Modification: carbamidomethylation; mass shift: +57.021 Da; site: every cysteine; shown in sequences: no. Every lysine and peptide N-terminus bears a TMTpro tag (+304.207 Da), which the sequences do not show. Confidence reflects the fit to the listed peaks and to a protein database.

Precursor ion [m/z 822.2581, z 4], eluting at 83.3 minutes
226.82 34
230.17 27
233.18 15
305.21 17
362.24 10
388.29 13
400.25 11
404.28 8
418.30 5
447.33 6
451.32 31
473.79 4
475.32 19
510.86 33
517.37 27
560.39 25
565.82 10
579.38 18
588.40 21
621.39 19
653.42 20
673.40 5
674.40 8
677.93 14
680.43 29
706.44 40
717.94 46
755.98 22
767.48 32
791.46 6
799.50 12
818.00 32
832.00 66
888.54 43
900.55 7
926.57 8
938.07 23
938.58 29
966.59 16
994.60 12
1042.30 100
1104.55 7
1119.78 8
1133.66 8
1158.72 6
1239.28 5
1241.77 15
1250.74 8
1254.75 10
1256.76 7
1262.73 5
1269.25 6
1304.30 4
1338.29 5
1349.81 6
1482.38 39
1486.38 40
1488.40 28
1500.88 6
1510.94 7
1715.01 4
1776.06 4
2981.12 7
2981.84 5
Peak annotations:
- y1 +K, 451.32
- y2 +Q, 579.38
- y3 +T, 680.43
- y5 +KE, 1241.77
- y5^2+, 621.39
- y6^2+ +I, 677.93
- y7^2+ +G, 706.44
- y8 +V, 1510.94
- y8^2+, 755.98
- y11^2+ +VEI, 926.57
- y15^2+, 1133.66
- y16^2+ +K, 1349.81
- b1 +G, 362.24
- b2 +I, 475.32
- b3 +I, 588.40
- b4^2+ +K, 510.86
- b5 +V, 1119.78
- b5^2+, 560.39
- b7^2+ +GE, 653.42
- b8^2+ +E, 717.94
- b9^2+ +V, 767.48
- b10^2+ +E, 832.00
- b11 +I, 1776.06
- b11^2+, 888.54
- b12^2+ +V, 938.07
- b13^2+ +G, 966.59
- b15^2+ +IK, 1239.28
- y4-H2O, 791.46
- a2, 447.33
- precursor-NH3^4+, 818.00
- tag ion, 305.21
- b12^2+ isotope, 938.58
Top candidate: GIIKVGEEVEIVGIKETQK
Confidence: 99%
Alternatives: nothing close
PTMs: only the fixed ones
Calculated mass: 3285.0066 Da
Error: -1.0 ppm
Cleavages seen: 17 of 18
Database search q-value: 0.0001

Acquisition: Proteins were proteolysed with trypsin. MS used: Orbitrap Fusion Lumos.